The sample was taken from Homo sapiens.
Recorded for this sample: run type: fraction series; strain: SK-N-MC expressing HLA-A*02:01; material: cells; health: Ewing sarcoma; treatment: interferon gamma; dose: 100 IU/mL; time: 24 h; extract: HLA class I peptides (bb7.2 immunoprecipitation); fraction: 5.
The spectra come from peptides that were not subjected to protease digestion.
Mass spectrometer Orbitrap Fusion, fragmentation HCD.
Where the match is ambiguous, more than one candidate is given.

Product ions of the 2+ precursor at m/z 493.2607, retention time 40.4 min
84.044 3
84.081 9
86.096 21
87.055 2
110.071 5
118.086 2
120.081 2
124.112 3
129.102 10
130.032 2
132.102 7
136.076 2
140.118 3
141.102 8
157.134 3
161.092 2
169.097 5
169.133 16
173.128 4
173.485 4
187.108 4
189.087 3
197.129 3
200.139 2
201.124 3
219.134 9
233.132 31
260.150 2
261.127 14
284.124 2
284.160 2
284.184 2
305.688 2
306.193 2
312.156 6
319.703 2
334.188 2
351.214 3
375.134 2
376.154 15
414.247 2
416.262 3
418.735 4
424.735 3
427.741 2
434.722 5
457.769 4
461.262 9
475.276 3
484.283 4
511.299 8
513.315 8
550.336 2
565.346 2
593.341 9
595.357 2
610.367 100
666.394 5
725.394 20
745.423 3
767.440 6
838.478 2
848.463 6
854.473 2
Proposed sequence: M(+15.99)IDPPRAAV
Certainty: secure
PTMs: oxidation on M1; Chemical formula: C42H72N12O13S; Monoisotopic mass: 984.5063 Da; Precursor error: +0.6 ppm; Matched intensity: 58%
Interpreted peaks:
86.10  imm. L/I
118.09  y1
197.13  b2-CH4SO
233.13  a2
261.13  b2
305.69  y6²⁺
312.16  b3-CH4SO
351.21  internal PPR
376.15  b3
416.26  y4
434.72  b8²⁺
461.26  p-CH4SO²⁺
513.32  y5
593.34  y6-NH3
610.37  y6
725.39  y7
838.48  y8
Likely also present: APAKNIATSL (2+), giving y1 132.10, b2 169.10, y2 219.13, b6 595.36, b7 666.39, b8 767.44, b9 854.47